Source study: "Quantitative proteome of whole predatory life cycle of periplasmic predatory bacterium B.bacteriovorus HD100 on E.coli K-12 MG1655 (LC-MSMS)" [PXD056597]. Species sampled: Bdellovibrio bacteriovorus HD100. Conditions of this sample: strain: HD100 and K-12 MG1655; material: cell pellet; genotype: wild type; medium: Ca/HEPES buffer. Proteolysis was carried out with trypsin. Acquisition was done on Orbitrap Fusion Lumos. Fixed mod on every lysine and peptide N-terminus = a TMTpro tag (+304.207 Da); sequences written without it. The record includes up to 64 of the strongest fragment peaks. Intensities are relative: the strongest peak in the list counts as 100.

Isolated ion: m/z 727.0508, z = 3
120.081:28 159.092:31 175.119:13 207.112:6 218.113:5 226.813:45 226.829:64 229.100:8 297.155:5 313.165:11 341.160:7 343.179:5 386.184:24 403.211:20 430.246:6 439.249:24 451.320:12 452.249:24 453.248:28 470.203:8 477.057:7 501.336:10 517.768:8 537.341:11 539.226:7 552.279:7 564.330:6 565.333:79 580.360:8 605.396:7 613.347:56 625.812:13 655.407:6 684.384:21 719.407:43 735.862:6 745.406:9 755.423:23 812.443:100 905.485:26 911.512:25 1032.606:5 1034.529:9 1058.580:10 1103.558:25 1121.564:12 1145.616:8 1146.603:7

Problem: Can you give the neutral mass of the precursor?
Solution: 2178.131 Da = 3 × (m/z − 1.00728).

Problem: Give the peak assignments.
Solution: 175.12 (y1), 403.21 (y3), 613.35 (y5), 684.38 (y6), 755.42 (y7), 812.44 (y8), 911.51 (y9), 1058.58 (y10), 1145.62 (y11), 452.25 (b1), 565.33 (b2), 719.41 (b4), 905.49 (b5), 1034.53 (b6), 1121.56 (b7), 386.18 (y3-NH3), 501.34 (b2-CH4SO), 655.41 (b4-CH4SO), 1103.56 (b7-H2O), 537.34 (a2), 229.10 (internal-PM), 297.16 (internal-GAAP), 341.16 (internal-PGW), 470.20 (internal-PGWE), 120.08 (imm. F), 159.09 (imm. W)

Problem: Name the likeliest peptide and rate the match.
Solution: M(ox)LPGWESFVGAAPIPMR (prob. 0.99)

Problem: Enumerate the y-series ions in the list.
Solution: y1, y3, y5, y6, y7, y8, y9, y10 and y11.

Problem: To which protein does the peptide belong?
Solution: Putative membrane protein (Bd0152, Q6MRD6), residues 153 to 169.

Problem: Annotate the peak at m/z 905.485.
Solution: The signal at m/z 905.485 corresponds to b5, namely the first 5 residues (MLPGW), charge 1+.

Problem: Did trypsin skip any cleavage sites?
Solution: None present.